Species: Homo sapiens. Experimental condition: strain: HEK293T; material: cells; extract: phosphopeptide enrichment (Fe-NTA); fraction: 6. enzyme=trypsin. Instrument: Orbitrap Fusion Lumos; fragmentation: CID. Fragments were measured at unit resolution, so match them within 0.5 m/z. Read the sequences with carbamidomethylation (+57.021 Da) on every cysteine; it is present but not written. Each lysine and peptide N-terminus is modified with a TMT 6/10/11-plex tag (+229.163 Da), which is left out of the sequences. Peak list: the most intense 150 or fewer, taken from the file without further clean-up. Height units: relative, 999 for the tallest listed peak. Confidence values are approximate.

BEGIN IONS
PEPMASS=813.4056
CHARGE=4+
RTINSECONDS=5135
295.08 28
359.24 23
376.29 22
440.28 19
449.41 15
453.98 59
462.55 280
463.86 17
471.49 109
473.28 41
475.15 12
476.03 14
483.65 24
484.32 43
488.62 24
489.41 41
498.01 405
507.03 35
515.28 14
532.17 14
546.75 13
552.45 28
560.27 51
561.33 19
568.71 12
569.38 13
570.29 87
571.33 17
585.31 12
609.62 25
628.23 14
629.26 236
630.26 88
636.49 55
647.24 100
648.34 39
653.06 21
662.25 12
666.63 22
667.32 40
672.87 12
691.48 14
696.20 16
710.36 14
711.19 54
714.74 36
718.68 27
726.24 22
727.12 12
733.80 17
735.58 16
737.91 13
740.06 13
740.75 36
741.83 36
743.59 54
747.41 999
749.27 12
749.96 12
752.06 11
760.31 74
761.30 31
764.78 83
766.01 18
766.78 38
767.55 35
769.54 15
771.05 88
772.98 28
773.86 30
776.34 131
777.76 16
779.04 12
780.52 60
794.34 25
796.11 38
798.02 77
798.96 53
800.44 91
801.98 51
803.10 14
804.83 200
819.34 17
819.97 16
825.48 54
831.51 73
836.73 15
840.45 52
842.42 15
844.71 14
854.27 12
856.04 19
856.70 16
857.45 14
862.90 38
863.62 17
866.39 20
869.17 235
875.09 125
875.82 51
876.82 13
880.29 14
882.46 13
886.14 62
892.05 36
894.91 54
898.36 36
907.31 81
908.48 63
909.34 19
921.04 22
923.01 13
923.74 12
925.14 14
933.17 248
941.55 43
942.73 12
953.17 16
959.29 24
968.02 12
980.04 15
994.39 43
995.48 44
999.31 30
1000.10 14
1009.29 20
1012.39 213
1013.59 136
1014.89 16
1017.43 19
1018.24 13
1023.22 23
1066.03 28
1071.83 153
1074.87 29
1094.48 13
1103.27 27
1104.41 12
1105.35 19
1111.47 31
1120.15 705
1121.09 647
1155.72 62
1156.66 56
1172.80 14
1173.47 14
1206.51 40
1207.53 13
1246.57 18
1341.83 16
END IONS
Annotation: 359.24 y3 +PSR, 473.28 y4 +N, 560.27 y5 +S, 647.24 y6 +S, 760.31 y7 +L, 907.31 y8 +F, 1071.83 y19(2+), 1120.15 y20(2+) +P, 747.41 y20(3+), 629.26 b4, 726.24 b5 +P, 840.45 b6 +N, 941.55 b7 +T, 1012.39 b8 +A, 995.48 b8-17, 875.09 y16-18(2+) or y24(3+), 561.33 y5 13C, 648.34 y6 13C, 727.12 b5 13C, 761.30 y7 13C, 942.73 b7 13C
Proposed sequence: DLGNPNTAPPT(ph)PELHGINPVFLSSNPSR 99%
Mods: phosphorylation on T11
Calculated monoisotopic mass: 3249.6022 Da
Precursor mass error: -2.8 ppm
Bond coverage: 12 of 27
Species: Homo sapiens
Measured neutral mass: 3249.593 Da